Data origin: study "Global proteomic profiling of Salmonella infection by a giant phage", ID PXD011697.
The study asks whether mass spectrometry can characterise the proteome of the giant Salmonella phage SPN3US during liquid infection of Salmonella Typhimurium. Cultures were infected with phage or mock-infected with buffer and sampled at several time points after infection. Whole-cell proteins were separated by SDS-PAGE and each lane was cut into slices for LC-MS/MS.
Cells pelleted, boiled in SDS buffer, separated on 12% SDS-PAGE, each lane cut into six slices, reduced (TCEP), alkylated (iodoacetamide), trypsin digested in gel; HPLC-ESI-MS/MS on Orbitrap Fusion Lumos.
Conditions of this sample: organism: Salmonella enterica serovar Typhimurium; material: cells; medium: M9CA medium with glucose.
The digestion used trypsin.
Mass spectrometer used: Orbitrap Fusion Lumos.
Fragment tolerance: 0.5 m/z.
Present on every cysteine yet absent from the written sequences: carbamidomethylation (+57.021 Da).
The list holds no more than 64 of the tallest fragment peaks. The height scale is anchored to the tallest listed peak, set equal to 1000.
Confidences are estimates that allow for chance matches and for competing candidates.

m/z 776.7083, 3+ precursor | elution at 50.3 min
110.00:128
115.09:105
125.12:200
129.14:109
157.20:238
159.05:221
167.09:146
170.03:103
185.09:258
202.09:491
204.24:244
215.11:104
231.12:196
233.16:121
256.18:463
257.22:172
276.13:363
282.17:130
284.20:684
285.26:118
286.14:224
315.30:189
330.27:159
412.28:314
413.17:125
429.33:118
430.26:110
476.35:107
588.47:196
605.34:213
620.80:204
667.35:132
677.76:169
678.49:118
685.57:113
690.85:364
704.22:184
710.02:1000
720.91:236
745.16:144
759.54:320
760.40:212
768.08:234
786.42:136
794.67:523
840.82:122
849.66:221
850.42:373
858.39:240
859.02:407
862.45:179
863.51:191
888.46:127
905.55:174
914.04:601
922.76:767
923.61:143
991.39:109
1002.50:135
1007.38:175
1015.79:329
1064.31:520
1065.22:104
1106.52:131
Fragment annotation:
710.02,y(18)^3
922.76,y(16)^2
794.67,y(14)^2
1064.31,y(18)^2
202.09,b(2)
1015.79,y(17)^2
185.09,b(2)-NH3
204.24,y(2)
858.39,y(15)^2
720.91,y(13)^2 or b(12)^2
159.05,imm(W)
620.80,y(11)^2
588.47,y(5)
167.09,y(3)^2
1002.50,y(9)
282.17,b(3)-NH3
110.00,imm(H)
888.46,y(8) or b(7)
685.57,y(12)^2
129.14,y(1)-H2O
Suggested sequence: SNPWQQFAETHNKGDRVEGK (0.99)
Formula: C100H150N32O33
Calculated mass: 2327.1043 Da
Matched intensity: 39%
Bond coverage: 11 of 19
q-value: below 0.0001